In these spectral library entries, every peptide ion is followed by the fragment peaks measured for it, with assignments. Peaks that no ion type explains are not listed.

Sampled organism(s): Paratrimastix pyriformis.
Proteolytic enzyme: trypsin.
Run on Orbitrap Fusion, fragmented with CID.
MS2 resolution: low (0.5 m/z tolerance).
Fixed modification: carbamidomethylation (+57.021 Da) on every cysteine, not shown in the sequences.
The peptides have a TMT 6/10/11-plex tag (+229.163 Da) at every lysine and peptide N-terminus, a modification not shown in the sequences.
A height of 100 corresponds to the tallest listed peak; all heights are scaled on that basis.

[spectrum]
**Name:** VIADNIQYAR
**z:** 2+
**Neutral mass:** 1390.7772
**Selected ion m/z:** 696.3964
mass | RelativeIntensity | label
229.15 | 3 | y(2)-17
301.28 | 17 | a(1)
329.29 | 37 | b(1)
392.19 | 6 | y(3)-17
409.36 | 5 | y(3)
414.29 | 4 | a(2)
442.34 | 22 | b(2)
513.41 | 13 | b(3)
537.32 | 7 | y(4)
628.31 | 88 | b(4)
629.34 | 4 | b(4)+i
650.47 | 5 | y(5)
687.20 | 12 | precursor-18^2
742.45 | 30 | b(5)
764.39 | 100 | y(6)
765.51 | 8 | y(6)+i
855.54 | 21 | b(6)
879.49 | 15 | y(7)
950.49 | 43 | y(8)
983.58 | 26 | b(7)
1063.66 | 73 | y(9)
1064.51 | 4 | y(9)+i
1146.73 | 10 | b(8)
1217.76 | 13 | b(9)
Confidence: very strong, 99%